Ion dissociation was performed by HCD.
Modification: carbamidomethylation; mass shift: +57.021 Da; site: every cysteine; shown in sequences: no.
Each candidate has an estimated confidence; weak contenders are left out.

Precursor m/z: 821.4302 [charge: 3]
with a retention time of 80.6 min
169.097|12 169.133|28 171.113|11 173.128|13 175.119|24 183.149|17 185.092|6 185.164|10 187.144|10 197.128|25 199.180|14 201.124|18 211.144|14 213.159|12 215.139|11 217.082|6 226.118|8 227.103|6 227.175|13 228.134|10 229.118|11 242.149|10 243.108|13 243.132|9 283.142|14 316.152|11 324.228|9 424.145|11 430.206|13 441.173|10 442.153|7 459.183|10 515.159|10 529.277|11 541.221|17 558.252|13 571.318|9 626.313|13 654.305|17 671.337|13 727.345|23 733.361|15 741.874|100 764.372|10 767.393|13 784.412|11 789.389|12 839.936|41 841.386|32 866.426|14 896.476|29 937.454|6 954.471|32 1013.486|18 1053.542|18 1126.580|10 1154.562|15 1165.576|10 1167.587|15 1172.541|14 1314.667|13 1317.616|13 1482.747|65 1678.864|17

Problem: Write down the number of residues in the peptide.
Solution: It has 25 residues.

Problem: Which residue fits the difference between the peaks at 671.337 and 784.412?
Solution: The two peaks differ by 113.075; this matches leucine or isoleucine (L/I), residue mass 113.084.

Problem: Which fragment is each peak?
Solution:
* 727.345 = y8
* 841.386 = y9 +N
* 954.471 = y10 +I
* 1053.542 = y11 +V
* 1167.587 = y12 +N
* 1314.667 = y13 +F
* 1482.747 = y15 +PA
* 741.874 = y15²⁺
* 1678.864 = y17 +PV
* 839.936 = y17²⁺
* 896.476 = y18²⁺ +L
* 243.108 = b3 +AGN
* 459.183 = b5 +SE
* 558.252 = b6 +V
* 671.337 = b7 +I
* 784.412 = b8 +L
* 937.454 = y10-NH3
* 733.361 = y15-NH3²⁺
* 441.173 = b5-H2O
* 442.153 = b5-NH3
* 541.221 = b6-NH3
* 654.305 = b7-NH3
* 767.393 = b8-NH3
* 169.097 = int. PA
* 169.133 = int. PV-CO
* 183.149 = int. LP-CO
* 185.164 = int. VI-CO
* 197.128 = int. PV
* 199.180 = int. IL-CO
* 201.124 = int. EV-CO
* 211.144 = int. LP
* 213.159 = int. VI
* 217.082 = int. SE
* 227.175 = int. IL
* 228.134 = int. IN
* 229.118 = int. EV
* 316.152 = int. SEV
* 324.228 = int. ILP
* 430.206 = int. PAFN
* 529.277 = int. PAFNV

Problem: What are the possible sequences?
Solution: AGNSEVILPVPAFNVINGGSHAGNK
Confidence in the match: very strong, 99%